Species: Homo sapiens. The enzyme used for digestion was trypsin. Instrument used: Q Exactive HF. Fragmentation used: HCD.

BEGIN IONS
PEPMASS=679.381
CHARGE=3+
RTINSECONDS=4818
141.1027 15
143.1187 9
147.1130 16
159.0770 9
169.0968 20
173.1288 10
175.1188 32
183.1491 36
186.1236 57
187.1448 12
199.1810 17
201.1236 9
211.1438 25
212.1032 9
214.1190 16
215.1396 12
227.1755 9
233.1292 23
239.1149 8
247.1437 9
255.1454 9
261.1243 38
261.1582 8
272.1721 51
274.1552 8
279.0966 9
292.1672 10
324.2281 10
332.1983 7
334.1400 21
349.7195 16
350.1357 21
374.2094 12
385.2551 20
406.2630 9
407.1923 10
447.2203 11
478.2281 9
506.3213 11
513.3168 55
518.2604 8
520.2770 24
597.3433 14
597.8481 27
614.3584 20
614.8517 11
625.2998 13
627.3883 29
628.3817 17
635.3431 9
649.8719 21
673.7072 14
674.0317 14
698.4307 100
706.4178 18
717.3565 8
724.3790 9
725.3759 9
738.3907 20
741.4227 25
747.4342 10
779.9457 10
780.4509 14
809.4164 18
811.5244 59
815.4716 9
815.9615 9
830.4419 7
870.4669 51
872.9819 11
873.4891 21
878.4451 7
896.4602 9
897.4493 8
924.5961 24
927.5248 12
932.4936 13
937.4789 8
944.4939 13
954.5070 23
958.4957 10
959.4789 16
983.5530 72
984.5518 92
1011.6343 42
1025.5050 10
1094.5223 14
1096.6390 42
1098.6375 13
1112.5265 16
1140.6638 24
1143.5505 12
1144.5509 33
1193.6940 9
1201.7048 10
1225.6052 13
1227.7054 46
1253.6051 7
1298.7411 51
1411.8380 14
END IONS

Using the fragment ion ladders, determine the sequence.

The precursor at m/z 679.381, charge 3+, has a neutral mass of 2035.121 Da.

y ions read from the C-terminal end; the starting point is water plus a proton (19.018):
y1 175.1188: +156.1010 = R
y2 272.1721: +97.0533 = P
y3 385.2551: +113.0830 = L/I
y4 513.3168: +128.0617 = Q
y5 698.4307: +185.1139 = K(+57.02)
y6 811.5244: +113.0937 = L/I
y7 924.5961: +113.0717 = L/I
y8 1011.6343: +87.0382 = S
y9 1140.6638: +129.0295 = E
y10 1227.7054: +87.0416 = S
y11 1298.7411: +71.0357 = A
y12 1411.8380: +113.0969 = L/I
Final y -> MH+: 624.29 = a gap, not read here

b-ion ladder, read starting at the N-terminus, from a single proton (1.007):
b2 292.1672: +291.1599 = a gap that may be K + Y (this step gives no order)
b3 407.1923: +115.0251 = D
b4 478.2281: +71.0358 = A
b5 625.2998: +147.0717 = F
b6 738.3907: +113.0909 = L/I
b7 809.4164: +71.0257 = A
b8 896.4602: +87.0438 = S
b9 1025.5050: +129.0448 = E
b10 1112.5265: +87.0215 = S
b11 1225.6052: +113.0787 = L/I

Putting the steps together: [291.1599 Da]DAFLASESLLK(cam)QLPR. This is not a full sequence. Mass does not tell L from I, so L stands for either.

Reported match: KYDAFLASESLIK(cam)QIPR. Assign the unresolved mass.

KY weighs 291.158, for the gap of 291.1599.
Peptide mass: 2035.110 Da (calculated).

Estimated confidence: 0.90
What each peak is: 159.08: internal AS | 173.13: internal SL-CO | 175.12: y1 | 183.15: internal IP-CO | 199.18: internal LI-CO | 201.12: internal SL | 211.14: internal IP | 227.18: internal LI | 255.15: y2-NH3 | 261.16: internal FL | 272.17: y2 | 274.16: b2-H2O | 279.10: internal YD | 292.17: b2 | 332.20: internal AFL | 334.14: internal DAF | 349.72: y5(2+) | 350.14: internal YDA | 385.26: y3 | 406.26: y6(2+) | 407.19: b3 | 478.23: b4 | 506.32: y8(2+) | 513.32: y4 | 614.36: y10(2+) | 625.30: b5 | 649.87: y11(2+) | 673.71: parent-NH3(3+) | 698.43: y5 | 706.42: y12(2+) | 738.39: b6 | 779.95: y13(2+) | 780.45: y13(2+) M+1 | 809.42: b7 | 811.52: y6 | 815.47: y14(2+) | 872.98: y15(2+) | 873.49: y15(2+) M+1 | 878.45: b8-H2O | 896.46: b8 | 924.60: y7 | 954.51: y16(2+) | 1011.63: y8 | 1025.51: b9 | 1094.52: b10-H2O | 1112.53: b10 | 1140.66: y9 | 1225.61: b11 | 1227.71: y10 | 1298.74: y11 | 1411.84: y12